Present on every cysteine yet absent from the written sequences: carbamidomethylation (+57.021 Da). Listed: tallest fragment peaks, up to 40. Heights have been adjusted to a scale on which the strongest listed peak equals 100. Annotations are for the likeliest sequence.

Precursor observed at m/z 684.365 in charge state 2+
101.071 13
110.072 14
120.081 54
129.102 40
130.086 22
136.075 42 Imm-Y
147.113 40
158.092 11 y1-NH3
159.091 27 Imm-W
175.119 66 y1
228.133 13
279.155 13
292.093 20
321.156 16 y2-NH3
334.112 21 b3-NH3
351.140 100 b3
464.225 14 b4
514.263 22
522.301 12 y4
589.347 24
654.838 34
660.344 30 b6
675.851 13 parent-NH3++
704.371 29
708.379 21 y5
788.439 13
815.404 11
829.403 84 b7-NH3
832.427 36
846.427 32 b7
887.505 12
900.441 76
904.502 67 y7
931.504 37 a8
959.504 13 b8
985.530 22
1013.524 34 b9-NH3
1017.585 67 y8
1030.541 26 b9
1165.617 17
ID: RGDLPVWLAYR with a sodium ion in place of a proton (+21.982 Da) (unlocalised)
ID confidence: probable, 90%
Runners-up: none in contention
Precursor neutral mass: 1366.715 Da

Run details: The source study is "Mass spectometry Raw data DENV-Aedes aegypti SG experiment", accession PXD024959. Species listed for the study: Aedes aegypti and Dengue virus. The digestion used trypsin.